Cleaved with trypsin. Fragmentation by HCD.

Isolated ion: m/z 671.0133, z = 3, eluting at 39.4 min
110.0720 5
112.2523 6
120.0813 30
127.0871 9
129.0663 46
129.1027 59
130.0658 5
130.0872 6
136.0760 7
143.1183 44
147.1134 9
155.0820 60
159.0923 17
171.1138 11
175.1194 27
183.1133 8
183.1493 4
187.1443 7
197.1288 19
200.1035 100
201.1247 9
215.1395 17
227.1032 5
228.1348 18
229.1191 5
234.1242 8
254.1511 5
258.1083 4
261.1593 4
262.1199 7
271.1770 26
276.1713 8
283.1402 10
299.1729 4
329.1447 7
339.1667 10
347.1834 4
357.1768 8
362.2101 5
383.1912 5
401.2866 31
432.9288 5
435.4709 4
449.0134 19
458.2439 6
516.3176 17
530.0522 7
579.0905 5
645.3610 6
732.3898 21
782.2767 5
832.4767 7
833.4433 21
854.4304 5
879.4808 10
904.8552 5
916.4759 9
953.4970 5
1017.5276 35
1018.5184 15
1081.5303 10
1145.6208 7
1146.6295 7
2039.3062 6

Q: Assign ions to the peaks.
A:
ion	m/z
y1	175.12
y3	401.29
y4	516.32
y5	645.36
y6	732.39
y7	833.44
y9	1081.53
b2	129.07
b3	200.10
b4	299.17
y2-NH3	271.18
y8-CH4SO	916.48
y9-CH4SO	1017.53
y10-CH4SO	1145.62
internal EIN-H2O	339.17
internal EIN	357.18
Imm-F	120.08
y10-CH4SO 13C	1146.63

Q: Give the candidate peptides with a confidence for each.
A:
#1 GAAVEINFKTM[Oxidation]TSEDLLR, very strong